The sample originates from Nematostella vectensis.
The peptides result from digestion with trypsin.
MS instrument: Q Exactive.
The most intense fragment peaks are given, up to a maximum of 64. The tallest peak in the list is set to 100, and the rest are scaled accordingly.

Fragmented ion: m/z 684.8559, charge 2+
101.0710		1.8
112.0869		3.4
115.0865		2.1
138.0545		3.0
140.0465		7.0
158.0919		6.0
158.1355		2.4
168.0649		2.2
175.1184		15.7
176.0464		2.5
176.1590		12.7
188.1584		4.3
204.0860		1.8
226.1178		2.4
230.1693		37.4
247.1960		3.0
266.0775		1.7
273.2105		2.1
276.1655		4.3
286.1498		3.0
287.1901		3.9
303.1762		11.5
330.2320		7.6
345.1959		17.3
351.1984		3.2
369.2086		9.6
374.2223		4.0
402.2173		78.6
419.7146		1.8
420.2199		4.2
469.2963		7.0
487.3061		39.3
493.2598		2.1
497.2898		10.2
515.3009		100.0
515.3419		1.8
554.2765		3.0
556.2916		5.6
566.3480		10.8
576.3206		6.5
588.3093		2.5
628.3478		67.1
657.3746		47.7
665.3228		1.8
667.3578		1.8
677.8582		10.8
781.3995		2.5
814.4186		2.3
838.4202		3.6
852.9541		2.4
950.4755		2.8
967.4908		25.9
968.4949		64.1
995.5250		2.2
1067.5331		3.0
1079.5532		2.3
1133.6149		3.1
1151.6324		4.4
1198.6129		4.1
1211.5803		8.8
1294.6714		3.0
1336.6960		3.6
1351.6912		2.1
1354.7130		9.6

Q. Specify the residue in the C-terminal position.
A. Arginine (R)

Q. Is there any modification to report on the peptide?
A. Yes: a TMT 6/10/11-plex tag on the N-terminus and deamidation on Q9.

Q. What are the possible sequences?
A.
1. [TMT6plex]-GDPGPQGVQ[Deamidated]GAR - 0.98

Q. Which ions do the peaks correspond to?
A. y1 175.1184, y3 303.1762, y6 588.3093, y10 967.4908, b1 287.1901, b2 402.2173, b4 556.2916, b6 781.3995, b7 838.4202, y1-NH3 158.0919, y3-NH3 286.1498, a2 374.2223, imm(Q) 101.0710, imm(R-NH3) 112.0869, tag ion 230.1693